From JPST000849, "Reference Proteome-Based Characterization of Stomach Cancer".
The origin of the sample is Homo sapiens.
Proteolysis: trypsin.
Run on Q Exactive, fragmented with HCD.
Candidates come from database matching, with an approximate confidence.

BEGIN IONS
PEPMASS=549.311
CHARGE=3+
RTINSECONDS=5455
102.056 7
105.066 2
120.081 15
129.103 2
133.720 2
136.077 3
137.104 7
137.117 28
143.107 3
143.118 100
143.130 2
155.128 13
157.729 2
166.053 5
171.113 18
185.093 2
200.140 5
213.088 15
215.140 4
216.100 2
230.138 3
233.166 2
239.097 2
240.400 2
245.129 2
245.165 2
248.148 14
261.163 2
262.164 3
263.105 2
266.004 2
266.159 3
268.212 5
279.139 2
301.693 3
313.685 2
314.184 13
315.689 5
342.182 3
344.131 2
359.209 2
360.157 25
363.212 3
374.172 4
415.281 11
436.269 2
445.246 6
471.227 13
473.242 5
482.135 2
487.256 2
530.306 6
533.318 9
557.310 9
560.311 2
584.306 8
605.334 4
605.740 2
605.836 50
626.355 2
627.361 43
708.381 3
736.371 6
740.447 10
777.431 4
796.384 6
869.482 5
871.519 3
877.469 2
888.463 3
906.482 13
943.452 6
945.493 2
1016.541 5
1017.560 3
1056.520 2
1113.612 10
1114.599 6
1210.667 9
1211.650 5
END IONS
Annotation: 102.056 immonium E | 120.081 immonium F | 137.117 y1-H2O | 143.118 a2 | 155.128 y1 | 171.113 b2 | 185.093 internal PD-CO | 213.088 internal PD | 233.166 internal FI-CO | 245.129 internal PF | 248.148 internal EK[+8.0142]-H2O | 261.163 internal FI | 263.105 internal DF | 266.159 internal EK[+8.0142] | 268.212 y2 | 314.184 y5²⁺ | 315.689 b6²⁺ | 342.182 internal PPF | 360.157 internal PDF | 363.212 internal EK[+8.0142]P | 374.172 internal PFE | 415.281 y3 | 436.269 b4 | 471.227 internal PPFE | 473.242 internal LPDF | 487.256 internal PFEL | 530.306 y4 | 533.318 b5 | 557.310 y9²⁺ | 584.306 internal PPFEL | 605.836 y10²⁺ | 627.361 y5 | 740.447 y6 | 777.431 b7 | 869.482 y7 | 888.463 b8-H2O | 906.482 b8 | 1113.612 y9 | 1210.667 y10
Best candidate: GIEK[+8.0142]PPFELPDFIK[+8.0142] - 99%
Mods: a heavy SILAC label on K4 and a heavy SILAC label on K14
Molecular formula: C67[13C]12H120N12[15N]4O21
Calculated mass: 1644.9098 Da
Share of listed intensity explained: 79%
Bond coverage: 11 of 13
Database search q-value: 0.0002
Protein's organism: Homo sapiens
Observed mass: 1644.911 Da